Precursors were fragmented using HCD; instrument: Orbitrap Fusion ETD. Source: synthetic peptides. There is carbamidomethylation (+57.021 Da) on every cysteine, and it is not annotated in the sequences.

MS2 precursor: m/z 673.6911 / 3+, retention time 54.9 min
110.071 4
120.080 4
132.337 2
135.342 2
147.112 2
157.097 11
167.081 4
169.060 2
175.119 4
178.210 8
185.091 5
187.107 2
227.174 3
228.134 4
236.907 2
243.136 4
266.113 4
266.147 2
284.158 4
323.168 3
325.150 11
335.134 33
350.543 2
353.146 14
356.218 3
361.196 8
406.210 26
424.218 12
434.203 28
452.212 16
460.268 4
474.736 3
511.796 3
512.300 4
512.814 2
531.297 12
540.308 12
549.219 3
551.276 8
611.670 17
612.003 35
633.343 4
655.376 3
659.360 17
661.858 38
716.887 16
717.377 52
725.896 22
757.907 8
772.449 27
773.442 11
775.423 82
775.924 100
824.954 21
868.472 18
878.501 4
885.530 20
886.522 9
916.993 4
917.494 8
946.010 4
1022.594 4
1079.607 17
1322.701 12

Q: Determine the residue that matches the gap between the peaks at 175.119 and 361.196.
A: The spacing of 186.077 matches tryptophan (W), whose residue mass is 186.079.

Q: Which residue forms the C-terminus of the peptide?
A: It is arginine (R).

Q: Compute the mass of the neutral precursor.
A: 2018.051 Da, calculated as (m/z − 1.00728) × 3.

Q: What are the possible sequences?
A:
* EGPSVVQGWGHLLQAVWR - confident

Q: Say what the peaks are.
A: y1 = 175.119, y2 = 361.196, y3 = 460.268, y4 = 531.297, y5 = 659.360, y6 = 772.449, y7 = 885.530, y8 = 1022.594, y8++ = 511.796, y9 = 1079.607, y9++ = 540.308, y10++ = 633.343, y11 = 1322.701, y11++ = 661.858, y12++ = 725.896, y13++ = 775.423, y14++ = 824.954, y15++ = 868.472, y16++ = 916.993, y16+++ = 611.670, y12-NH3++ = 717.377, b2-H2O = 169.060, b3-H2O = 266.113, b4-H2O = 353.146, b5-H2O = 452.212, b6-H2O = 551.276, int. PS-CO = 157.097, int. PS-H2O = 167.081, int. PS = 185.091, int. SV = 187.107, int. LL = 227.174, int. VQ = 228.134, int. PSV-H2O = 266.147, int. PSV = 284.158, Imm-H = 110.071, y8++ 13C = 512.300, y16+++ 13C = 612.003, y6 13C = 773.442, y13++ 13C = 775.924, y7 13C = 886.522, y16++ 13C = 917.494